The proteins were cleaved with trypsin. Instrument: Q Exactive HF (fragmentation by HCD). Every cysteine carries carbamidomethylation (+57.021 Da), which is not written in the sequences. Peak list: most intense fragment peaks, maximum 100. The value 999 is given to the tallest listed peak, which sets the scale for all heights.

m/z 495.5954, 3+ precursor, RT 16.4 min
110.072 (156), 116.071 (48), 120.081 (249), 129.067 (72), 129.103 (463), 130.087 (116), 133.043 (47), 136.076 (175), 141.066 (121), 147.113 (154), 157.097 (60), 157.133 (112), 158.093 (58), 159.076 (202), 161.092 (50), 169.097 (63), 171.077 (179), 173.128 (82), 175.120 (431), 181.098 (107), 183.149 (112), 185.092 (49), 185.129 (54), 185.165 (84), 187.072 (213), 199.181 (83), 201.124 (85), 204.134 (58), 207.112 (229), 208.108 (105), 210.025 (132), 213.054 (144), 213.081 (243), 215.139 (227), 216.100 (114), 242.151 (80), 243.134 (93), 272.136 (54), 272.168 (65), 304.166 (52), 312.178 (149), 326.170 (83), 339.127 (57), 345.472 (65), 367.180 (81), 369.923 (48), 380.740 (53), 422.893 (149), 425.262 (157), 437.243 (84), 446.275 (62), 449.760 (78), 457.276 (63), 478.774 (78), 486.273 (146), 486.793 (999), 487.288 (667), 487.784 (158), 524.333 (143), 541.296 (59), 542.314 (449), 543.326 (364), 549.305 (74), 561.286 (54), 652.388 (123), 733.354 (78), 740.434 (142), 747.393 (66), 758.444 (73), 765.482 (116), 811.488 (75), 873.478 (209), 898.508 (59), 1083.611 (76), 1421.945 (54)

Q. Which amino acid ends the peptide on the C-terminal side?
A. Arginine (R)

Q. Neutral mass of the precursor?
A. 1483.764 Da [(m/z − 1.00728) × 3].

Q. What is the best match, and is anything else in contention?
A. GETNPIDSKPGTIR (99%)

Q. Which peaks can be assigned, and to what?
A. {"y1": 175.120, "y4": 446.275, "y5": 543.326, "y5++": 272.168, "y7": 758.444, "y8": 873.478, "y8++": 437.243, "y10": 1083.611, "y10++": 542.314, "b2": 187.072, "y1-NH3": 158.093, "y7-H2O": 740.434, "a2": 159.076, "internal-PID": 326.170, "internal-PIDSK": 541.296}

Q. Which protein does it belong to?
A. NME/NM23 nucleoside diphosphate kinase 2a isoform X1 (nme2a, A0A8M9QIK4), residues 118 to 131.

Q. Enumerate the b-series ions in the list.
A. b2.

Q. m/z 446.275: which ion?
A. The ion y4 accounts for m/z 446.275: the last 4 residues (GTIR), charge 1+.

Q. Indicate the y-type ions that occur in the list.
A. y1, y4, y5, y7, y8 and y10.